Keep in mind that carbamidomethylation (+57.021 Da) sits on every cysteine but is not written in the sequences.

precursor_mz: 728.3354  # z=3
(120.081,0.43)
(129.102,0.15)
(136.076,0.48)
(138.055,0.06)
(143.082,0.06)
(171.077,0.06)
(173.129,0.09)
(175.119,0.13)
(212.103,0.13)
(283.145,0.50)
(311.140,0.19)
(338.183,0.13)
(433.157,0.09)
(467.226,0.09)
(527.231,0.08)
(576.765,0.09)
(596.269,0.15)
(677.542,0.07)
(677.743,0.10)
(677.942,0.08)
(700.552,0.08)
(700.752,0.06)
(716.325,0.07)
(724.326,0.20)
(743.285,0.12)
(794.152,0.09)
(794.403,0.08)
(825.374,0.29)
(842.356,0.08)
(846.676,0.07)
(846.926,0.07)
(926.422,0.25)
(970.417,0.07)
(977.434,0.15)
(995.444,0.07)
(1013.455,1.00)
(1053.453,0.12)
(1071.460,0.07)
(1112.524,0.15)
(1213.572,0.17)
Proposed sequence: FYSTEDVQTVSTTQEEYR (0.99)
Theoretical neutral mass: 2181.9702 Da
Precursor error: +6.5 ppm
Share of listed intensity explained: 74%
Bonds covered: 13 of 17
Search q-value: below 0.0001
Residues the ladder does not order: F1-Y2, S3-D6
Peak assignments: Imm-F at 120.081, Imm-Y at 136.076, y1 at 175.119, a2 at 283.145, b2 at 311.140, y2 at 338.183, int STED at 433.157, y3 at 467.226, y4 at 596.269, y5 at 724.326, b6 at 743.285, y6 at 825.374, b7 at 842.356, y7 at 926.422, b8 at 970.417, y8-H2O at 995.444, y8 at 1013.455, b9-H2O at 1053.453, b9 at 1071.460, y9 at 1112.524, y10 at 1213.572

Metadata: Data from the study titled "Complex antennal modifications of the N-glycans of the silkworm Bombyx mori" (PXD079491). Species: Bombyx mori. The sample: extract: HILIC glycopeptide enrichment, trypsin in-solution digest. Protein digestion was performed with trypsin. The fragmentation method was HCD, and the measurements were made on Q Exactive HF.